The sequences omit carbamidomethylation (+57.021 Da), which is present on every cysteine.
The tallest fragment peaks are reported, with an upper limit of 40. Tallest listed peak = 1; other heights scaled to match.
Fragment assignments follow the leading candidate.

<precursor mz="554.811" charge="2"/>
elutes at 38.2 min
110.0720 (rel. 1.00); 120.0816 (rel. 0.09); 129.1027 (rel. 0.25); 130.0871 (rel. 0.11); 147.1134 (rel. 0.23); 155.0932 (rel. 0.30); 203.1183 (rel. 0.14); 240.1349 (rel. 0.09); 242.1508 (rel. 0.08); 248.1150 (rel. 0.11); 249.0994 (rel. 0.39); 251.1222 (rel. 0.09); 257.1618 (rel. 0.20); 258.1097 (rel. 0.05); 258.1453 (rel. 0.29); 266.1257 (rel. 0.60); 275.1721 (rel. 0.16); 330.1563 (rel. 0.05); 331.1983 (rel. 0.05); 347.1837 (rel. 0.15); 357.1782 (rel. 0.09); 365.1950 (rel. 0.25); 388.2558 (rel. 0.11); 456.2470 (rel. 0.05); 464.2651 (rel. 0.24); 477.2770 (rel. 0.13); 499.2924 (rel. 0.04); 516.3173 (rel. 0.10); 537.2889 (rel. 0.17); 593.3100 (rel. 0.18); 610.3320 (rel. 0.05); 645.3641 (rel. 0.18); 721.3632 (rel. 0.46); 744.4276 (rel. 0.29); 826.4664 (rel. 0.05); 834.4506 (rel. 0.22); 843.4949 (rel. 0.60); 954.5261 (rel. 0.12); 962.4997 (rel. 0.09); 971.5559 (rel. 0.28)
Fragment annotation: 110.07 imm. H; 129.10 y1-H2O; 130.09 y1-NH3; 147.11 y1; 242.15 internal-QL; 248.12 b2-H2O; 249.10 b2-NH3; 257.16 y2-H2O; 258.11 internal-EQ; 258.15 y2-NH3; 266.13 b2; 275.17 y2; 347.18 b3-H2O; 357.18 internal-VEQ; 365.20 b3; 388.26 y3; 456.25 internal-QVVE; 464.27 b4; 477.28 y8-H2O++; 499.29 y4-NH3; 516.32 y4; 593.31 b5; 645.36 y5; 721.36 b6; 744.43 y6; 826.47 y7-NH3; 834.45 b7; 843.49 y7; 954.53 y8-NH3; 962.50 b8; 971.56 y8
Leading candidate: HQVVEQLQK
P(correct): 99%
PTMs: none
Chemical formula: C48H81N15O15
Theoretical neutral mass: 1107.6037 Da
Bonds covered: 8 of 8

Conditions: The sample comes from Homo sapiens. Acquired with HCD fragmentation.